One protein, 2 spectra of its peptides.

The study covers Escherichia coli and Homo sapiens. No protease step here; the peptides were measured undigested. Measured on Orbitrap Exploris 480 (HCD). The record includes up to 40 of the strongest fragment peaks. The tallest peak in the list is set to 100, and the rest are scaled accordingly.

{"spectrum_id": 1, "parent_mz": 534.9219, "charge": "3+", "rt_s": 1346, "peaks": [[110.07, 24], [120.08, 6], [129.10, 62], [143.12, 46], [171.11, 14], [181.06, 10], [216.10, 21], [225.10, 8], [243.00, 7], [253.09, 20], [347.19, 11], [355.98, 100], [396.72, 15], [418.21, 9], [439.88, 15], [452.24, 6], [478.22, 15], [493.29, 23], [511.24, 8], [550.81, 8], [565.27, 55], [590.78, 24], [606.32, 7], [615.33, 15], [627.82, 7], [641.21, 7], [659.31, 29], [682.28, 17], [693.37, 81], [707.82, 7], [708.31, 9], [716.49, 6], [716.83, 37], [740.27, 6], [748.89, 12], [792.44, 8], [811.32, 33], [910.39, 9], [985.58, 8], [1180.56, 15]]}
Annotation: 110.07 (immonium H) | 120.08 (immonium F) | 143.12 (a2) | 171.11 (b2) | 225.10 (internal DH-CO) | 253.09 (internal DH) | 347.19 (y5(2+)) | 396.72 (y6(2+)) | 418.21 (y3) | 439.88 (y11(3+)) | 452.24 (y7-H2O(2+)) | 478.22 (y12(3+)) | 511.24 (y13(3+)) | 565.27 (y4) | 590.78 (y10(2+)) | 659.31 (y11(2+)) | 682.28 (b7) | 693.37 (y5) | 707.82 (y12-H2O(2+)) | 708.31 (y12-NH3(2+)) | 716.83 (y12(2+)) | 792.44 (y6) | 811.32 (b8) | 910.39 (b9) | 1180.56 (y10)
What it could be: {"AVDHGSDEVKFRQD": "99%"}

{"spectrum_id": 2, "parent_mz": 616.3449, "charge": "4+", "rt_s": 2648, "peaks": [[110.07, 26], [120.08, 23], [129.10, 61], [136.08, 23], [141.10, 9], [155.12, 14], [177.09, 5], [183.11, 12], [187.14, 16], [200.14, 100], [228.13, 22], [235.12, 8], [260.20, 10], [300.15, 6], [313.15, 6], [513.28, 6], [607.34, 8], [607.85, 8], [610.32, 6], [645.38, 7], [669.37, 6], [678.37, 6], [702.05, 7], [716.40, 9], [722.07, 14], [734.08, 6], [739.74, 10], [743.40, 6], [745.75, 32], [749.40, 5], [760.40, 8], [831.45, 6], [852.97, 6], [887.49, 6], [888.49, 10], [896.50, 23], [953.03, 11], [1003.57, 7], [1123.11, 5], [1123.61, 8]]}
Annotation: 110.07 (immonium H) | 120.08 (immonium F) | 200.14 (a2) | 228.13 (b2) | 260.20 (y2) | 513.28 (y8(2+)) | 645.38 (y5) | 669.37 (y17(3+)) | 722.07 (y19(3+)) | 745.75 (y20(3+)) | 760.40 (y6) | 852.97 (y14(2+)) | 887.49 (y15-H2O(2+)) | 888.49 (y7) | 896.50 (y15(2+)) | 953.03 (y16(2+)) | 1003.57 (y17(2+))
What it could be: {"NIAGTTLSSKLLTHHKDHFTKL": "99%"}

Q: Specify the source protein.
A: T-complex protein 1 subunit beta (CCT2, P78371, Homo sapiens).

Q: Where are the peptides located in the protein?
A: AVDHGSDEVKFRQD (145-158), NIAGTTLSSKLLTHHKDHFTKL (161-182).

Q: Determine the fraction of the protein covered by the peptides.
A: 7%, that is 36 of 535 residues.